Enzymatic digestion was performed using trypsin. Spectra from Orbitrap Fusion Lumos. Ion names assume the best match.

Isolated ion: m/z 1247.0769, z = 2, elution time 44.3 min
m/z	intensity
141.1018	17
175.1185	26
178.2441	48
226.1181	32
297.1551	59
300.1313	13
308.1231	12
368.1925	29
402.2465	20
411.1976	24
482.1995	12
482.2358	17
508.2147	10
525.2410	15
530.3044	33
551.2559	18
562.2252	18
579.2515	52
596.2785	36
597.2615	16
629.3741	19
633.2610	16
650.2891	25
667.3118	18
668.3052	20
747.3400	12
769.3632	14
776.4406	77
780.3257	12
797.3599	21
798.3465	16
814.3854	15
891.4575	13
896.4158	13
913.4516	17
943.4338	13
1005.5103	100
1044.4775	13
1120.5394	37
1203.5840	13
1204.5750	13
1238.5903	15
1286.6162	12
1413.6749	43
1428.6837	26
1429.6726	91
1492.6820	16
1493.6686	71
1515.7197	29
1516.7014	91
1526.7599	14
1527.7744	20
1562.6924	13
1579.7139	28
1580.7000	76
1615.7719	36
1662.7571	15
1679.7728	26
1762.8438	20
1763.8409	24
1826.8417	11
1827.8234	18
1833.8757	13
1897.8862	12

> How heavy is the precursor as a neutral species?
It is 2492.139 Da, since (m/z − 1.00728) × 2 gives that value.

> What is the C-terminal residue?
Arginine (R).

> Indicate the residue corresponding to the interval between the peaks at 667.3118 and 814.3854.
The peaks are 147.0736 apart, matching phenylalanine (F) with residue mass 147.0684.

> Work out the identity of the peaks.
175.1185 is y1, 402.2465 is y3, 530.3044 is y4, 629.3741 is y5, 776.4406 is y6, 1005.5103 is y8, 1120.5394 is y9, 1493.6686 is y12, 747.3400 is y12 2+, 1580.7000 is y13, 1679.7728 is y14, 1826.8417 is y15, 1897.8862 is y16, 297.1551 is b3, 368.1925 is b4, 482.2358 is b5, 596.2785 is b6, 667.3118 is b7, 814.3854 is b8, 913.4516 is b9, 1429.6726 is y12-CH4SO, 1516.7014 is y13-CH4SO, 1562.6924 is y13-H2O, 1615.7719 is y14-CH4SO, 1662.7571 is y14-NH3, 1762.8438 is y15-CH4SO, 1833.8757 is y16-CH4SO, 579.2515 is b6-NH3, 650.2891 is b7-NH3, 797.3599 is b8-NH3, 896.4158 is b9-NH3, 141.1018 is a2, 226.1181 is int(PQ), 300.1313 is int(ANN), 411.1976 is int(PQAN), 525.2410 is int(PQANN), 1763.8409 is y15-CH4SO 13C

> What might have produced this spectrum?
#1 APQANNAFVSPEM(+15.99)N(+0.98)NDFVQNLR (90%)
#2 APQANNAFVSP(+15.99)EMN(+0.98)NDFVQNLR (5%)
Too few site-determining ions to place the modification firmly.

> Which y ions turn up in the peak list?
y1, y3, y4, y5, y6, y8, y9, y12, y13, y14, y15 and y16.